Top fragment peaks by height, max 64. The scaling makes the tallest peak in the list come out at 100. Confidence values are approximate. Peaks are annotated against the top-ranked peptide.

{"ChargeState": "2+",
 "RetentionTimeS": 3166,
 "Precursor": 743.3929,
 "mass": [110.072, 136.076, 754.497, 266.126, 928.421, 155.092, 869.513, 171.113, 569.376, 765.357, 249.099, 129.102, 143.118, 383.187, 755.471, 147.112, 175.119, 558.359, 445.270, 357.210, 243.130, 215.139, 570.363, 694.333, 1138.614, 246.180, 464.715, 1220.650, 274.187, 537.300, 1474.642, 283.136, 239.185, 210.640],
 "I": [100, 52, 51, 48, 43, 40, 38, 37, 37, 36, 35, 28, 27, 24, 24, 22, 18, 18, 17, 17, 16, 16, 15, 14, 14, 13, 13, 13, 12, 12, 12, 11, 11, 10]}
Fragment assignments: y1+ 147.112, y2+ 246.180, y4+ 445.270, y5+ 558.359, y12+ 1220.650, b2+ 266.126, b7+ 694.333, b8+ 765.357, b8++ 383.187, b9+ 928.421, b9++ 464.715, y1-H2O+ 129.102, y3-NH3+ 357.210, b2-NH3+ 249.099, immonium H 110.072, immonium Y 136.076
Rank 1: HQNTAAAAYLAQVK, probability 0.99
Precursor error: -1.6 ppm
Matched intensity: 55%
Cleavages seen: 7 of 13
Species: Streptococcus pneumoniae
Observed mass: 1484.771 Da

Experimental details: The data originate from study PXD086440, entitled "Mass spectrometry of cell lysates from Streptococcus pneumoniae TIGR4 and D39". Species in the dataset: Streptococcus pneumoniae TIGR4 and Streptococcus pneumoniae D39. Enzymatic digestion was performed using trypsin. What were the spectra measured on? Q Exactive HF.